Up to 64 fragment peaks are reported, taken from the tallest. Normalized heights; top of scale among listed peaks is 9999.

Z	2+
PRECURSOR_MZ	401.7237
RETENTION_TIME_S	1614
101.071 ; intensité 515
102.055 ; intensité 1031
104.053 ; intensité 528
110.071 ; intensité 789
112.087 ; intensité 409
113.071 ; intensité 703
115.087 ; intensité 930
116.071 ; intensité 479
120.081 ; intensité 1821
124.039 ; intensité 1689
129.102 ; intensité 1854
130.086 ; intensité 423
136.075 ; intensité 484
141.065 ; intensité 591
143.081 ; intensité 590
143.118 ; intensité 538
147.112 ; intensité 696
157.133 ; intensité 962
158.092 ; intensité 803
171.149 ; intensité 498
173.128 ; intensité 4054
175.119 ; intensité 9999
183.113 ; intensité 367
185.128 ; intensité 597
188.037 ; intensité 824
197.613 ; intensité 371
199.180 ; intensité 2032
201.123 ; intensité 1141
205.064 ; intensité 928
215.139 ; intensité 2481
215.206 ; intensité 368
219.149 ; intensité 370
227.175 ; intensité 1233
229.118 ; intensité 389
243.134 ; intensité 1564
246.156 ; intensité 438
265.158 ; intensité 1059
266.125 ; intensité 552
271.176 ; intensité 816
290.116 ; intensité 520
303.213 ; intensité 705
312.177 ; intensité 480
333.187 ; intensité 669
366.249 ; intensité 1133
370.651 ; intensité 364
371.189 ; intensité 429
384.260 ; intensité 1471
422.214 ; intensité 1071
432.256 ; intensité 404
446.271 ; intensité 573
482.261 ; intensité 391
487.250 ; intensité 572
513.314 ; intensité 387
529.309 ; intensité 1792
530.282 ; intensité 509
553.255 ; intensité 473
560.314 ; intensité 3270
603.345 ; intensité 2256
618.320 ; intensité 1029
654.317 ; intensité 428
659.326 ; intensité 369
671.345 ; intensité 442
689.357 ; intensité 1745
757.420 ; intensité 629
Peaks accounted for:
175.119: y(1)
333.187: y(3)
446.271: y(4)
560.314: y(5)
689.357: y(6)
243.134: b(2)
158.092: y(1)-NH3
671.345: y(6)-H2O
215.139: a(2)
102.055: imm(E)
112.087: imm(R-NH3)
Match: LENLASR, probability 95%
Mods: none | Calculated monoisotopic mass: 801.4345 Da | Error: -2.0 ppm | Explained intensity: 34% | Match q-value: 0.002 | Species: Mus musculus | Observed mass: 801.433 Da

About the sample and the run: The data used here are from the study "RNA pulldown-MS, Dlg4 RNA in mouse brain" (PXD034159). The material is from Mus musculus. Sample conditions: material: brain lysate; extract: RNA pulldown eluate (biotin elution). The enzyme used for digestion was trypsin. Instrument = Q Exactive HF.